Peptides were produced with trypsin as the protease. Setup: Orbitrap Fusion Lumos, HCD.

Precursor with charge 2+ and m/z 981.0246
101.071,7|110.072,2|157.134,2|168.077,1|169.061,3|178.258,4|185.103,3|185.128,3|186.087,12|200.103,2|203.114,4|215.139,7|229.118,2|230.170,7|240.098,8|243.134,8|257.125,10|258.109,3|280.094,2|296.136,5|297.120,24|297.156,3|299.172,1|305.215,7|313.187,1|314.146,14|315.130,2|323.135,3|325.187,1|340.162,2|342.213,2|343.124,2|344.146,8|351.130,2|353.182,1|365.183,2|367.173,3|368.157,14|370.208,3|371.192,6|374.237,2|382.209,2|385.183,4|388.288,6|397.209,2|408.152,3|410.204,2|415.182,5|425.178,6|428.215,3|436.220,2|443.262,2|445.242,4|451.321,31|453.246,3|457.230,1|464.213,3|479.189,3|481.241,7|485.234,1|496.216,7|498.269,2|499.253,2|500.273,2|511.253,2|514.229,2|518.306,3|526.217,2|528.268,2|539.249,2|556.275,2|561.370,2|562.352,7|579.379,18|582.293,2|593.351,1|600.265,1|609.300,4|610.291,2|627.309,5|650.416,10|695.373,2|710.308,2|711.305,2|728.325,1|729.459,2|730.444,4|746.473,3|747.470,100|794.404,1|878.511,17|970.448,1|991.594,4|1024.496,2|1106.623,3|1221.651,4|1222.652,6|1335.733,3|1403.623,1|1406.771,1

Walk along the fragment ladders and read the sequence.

Precursor (2+) at m/z 981.0246: neutral mass 1960.035 Da.

Start at 19.018 (water plus a proton) and follow the y series from the C-terminus:
y1 451.321: +432.303 = K(+304.21)
y2 579.379: +128.058 = Q
y3 650.416: +71.037 = A
y4 747.470: +97.054 = P
y5 878.511: +131.041 = M
y6 991.594: +113.083 = L/I
y7 1106.623: +115.029 = D
y8 1221.651: +115.028 = D
Last y ion to MH+: 739.39 = a gap, not read here

b series read N-terminus first; origin at a proton (1.007):
b2 243.134: +242.127 = possibly E + L/I
b3 371.192: +128.058 = Q
b4 428.215: +57.023 = G
b5 556.275: +128.060 = Q
b6 627.309: +71.034 = A
b ion 970.448: +343.139 = a gap, not read here

Across the two ladders, b 627.309 to the complement of y 1221.651: 113.09 = L/I

Together the steps give [242.127 Da]QGQALDDLMPAQK(tmtpro), with each open stretch written as its mass. L = Leu or Ile.

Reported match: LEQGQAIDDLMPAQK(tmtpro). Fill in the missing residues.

- LE: calculated 242.127, observed 242.127
Calculated mass 1960.026 Da; observed 1960.035 Da.

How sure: 99%
Ion assignments: 101.071 is immonium Q; 157.134 is internal AI-CO; 185.128 is internal AI; 186.087 is internal QG; 200.103 is internal QA; 215.139 is a2; 229.118 is internal ID; 240.098 is internal EQ-H2O; 243.134 is b2; 257.125 is internal GQA; 258.109 is internal EQ; 297.120 is internal EQG-H2O; 297.156 is internal PAQ; 305.215 is cleaved tag; 313.187 is internal QAI; 314.146 is internal QGQ; 315.130 is internal EQG; 344.146 is internal IDD; 353.182 is b3-H2O; 370.208 is internal GQAI; 371.192 is b3; 385.183 is internal QGQA; 410.204 is b4-H2O; 415.182 is internal AIDD; 428.215 is b4; 451.321 is y1; 457.230 is internal IDDL; 539.249 is b5-NH3; 556.275 is b5; 561.370 is y2-H2O; 562.352 is y2-NH3; 579.379 is y2; 609.300 is b6-H2O; 627.309 is b6; 650.416 is y3; 729.459 is y4-H2O; 730.444 is y4-NH3; 747.470 is y4; 878.511 is y5; 970.448 is b9; 991.594 is y6; 1106.623 is y7; 1221.651 is y8; 1222.652 is y8 isotope